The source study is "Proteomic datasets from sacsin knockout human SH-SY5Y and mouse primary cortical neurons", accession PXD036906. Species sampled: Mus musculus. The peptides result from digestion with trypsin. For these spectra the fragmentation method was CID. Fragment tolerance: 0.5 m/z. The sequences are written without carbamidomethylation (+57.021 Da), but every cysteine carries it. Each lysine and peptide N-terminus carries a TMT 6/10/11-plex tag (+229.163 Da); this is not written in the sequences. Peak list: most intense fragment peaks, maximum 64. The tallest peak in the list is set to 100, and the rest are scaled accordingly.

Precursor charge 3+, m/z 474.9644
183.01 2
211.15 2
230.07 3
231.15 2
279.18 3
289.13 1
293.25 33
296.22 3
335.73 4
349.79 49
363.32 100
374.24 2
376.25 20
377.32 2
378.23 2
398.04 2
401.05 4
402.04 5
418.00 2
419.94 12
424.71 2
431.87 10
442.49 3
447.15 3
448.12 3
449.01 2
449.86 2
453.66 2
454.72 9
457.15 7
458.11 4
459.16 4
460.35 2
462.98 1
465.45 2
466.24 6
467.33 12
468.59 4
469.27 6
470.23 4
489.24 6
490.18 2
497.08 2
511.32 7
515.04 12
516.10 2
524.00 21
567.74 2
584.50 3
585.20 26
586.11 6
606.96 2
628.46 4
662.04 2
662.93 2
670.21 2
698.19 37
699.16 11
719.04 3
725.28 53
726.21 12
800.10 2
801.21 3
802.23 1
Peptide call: FAHLPLLLNR
Estimated probability: 0.99
Explained intensity: 68%; Source protein: Nondiscriminating glutamyl-tRNA synthetase EARS2, mitochondrial (Ears2, Q9CXJ1); Location: 271-280; Species: Mus musculus; Precursor neutral mass: 1421.871 Da
Peaks accounted for:
293.25 → b3++
349.79 → b4++ or y9+++
363.32 → y6++
398.04 → b5++
402.04 → y3
419.94 → y7++
454.72 → b6++
511.32 → b7++
524.00 → y9++
585.20 → b3
586.11 → b3 iso1
698.19 → b4
699.16 → b4 iso1
725.28 → y6
726.21 → y6 iso1